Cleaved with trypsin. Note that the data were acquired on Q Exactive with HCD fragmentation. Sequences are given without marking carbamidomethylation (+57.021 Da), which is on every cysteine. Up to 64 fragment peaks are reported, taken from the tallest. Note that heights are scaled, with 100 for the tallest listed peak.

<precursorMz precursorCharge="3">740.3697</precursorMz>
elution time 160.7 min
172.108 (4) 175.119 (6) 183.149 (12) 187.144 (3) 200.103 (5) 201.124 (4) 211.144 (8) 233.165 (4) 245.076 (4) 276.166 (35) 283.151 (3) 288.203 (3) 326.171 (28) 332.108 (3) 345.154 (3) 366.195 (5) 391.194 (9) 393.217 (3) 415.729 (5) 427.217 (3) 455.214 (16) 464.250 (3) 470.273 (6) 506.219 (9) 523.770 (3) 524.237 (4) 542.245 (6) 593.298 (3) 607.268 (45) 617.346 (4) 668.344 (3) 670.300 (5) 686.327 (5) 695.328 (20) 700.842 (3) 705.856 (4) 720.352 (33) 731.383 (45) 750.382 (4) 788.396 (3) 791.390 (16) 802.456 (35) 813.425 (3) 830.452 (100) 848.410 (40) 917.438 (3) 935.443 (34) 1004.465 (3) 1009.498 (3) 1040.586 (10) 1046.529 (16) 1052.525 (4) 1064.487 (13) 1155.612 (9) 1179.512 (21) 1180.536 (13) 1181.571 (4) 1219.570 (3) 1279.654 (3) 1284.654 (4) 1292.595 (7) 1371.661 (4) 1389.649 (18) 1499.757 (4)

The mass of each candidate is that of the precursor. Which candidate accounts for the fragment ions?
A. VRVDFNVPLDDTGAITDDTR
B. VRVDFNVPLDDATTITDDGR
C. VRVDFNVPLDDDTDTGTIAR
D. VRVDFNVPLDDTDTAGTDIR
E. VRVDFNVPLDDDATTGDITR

A fits best. Matches among the b and y ions: 23 for A, 15 for B, 15 for C, 17 for D and 16 for E.

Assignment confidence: 0.99
Fragment assignments:
- y1, 175.119
- PL-CO internal, 183.149
- PL internal, 211.144
- y2, 276.166
- PLD internal, 326.171
- DDT internal, 332.108
- b6²⁺, 366.195
- y3, 391.194
- b7²⁺, 415.729
- b4, 470.273
- y4, 506.219
- y10-NH3²⁺, 524.237
- PLDDT internal, 542.245
- y5, 607.268
- b5, 617.346
- y13-H2O²⁺, 686.327
- y13²⁺, 695.328
- b13-H2O²⁺, 705.856
- y6, 720.352
- b6, 731.383
- b14²⁺, 750.382
- y7, 791.390
- a7, 802.456
- b7-NH3, 813.425
- b7, 830.452
- y8, 848.410
- b9, 1040.586
- y10, 1064.487
- b10, 1155.612
- y11, 1179.512
- y12, 1292.595
- y13, 1389.649
- b14, 1499.757